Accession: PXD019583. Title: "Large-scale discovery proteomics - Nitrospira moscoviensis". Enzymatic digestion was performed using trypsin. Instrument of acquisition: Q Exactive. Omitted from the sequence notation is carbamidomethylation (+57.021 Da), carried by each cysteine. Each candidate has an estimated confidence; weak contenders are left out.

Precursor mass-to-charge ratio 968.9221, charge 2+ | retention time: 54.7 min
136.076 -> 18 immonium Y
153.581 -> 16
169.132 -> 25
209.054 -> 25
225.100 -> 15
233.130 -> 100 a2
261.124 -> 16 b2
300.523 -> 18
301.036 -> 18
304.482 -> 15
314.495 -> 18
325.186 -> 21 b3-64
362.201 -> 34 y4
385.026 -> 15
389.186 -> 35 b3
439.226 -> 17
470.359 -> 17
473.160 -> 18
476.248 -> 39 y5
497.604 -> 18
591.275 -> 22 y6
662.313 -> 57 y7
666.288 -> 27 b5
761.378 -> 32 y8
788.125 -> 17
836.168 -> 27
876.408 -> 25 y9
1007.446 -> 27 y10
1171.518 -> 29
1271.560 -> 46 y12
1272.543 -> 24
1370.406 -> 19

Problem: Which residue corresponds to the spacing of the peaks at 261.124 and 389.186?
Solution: A difference of 128.062 is observed; it matches glutamine (Q), residue mass 128.059.

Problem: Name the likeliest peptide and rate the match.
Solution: M[+15.9949]IQNYTYMDVADNSGAK, very strong, 99%

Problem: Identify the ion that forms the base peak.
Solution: That's a2 at m/z 233.130, in other words the first 2 residues (MI), charge 1+, minus CO.

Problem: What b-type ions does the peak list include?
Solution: b2, b3 and b5.